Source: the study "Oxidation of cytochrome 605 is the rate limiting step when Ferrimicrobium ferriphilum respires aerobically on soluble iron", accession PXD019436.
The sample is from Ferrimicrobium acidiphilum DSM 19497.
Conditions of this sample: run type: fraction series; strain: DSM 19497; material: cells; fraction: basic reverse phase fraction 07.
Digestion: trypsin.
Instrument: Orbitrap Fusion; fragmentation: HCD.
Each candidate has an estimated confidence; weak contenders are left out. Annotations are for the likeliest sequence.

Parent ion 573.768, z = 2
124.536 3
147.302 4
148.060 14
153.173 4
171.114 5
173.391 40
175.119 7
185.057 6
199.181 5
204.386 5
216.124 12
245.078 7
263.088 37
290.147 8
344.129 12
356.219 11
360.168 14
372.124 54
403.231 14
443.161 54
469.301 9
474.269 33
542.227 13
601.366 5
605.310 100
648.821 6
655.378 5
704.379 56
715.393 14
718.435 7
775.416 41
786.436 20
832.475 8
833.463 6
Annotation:
| m/z | ion |
|---|---|
| 175.119 | y1 |
| 290.147 | y2 |
| 403.231 | y3 |
| 474.269 | y4 |
| 605.310 | y5 |
| 704.379 | y6 |
| 775.416 | y7 |
| 372.124 | b3 |
| 443.161 | b4 |
| 542.227 | b5 |
| 344.129 | a3 |
| 171.114 | int VA |
Proposed peptides: {"C[Pyro-carbamidomethyl]EVAVMALDR": "70%", "something else": "30%"}
Precursor neutral mass: 1145.521 Da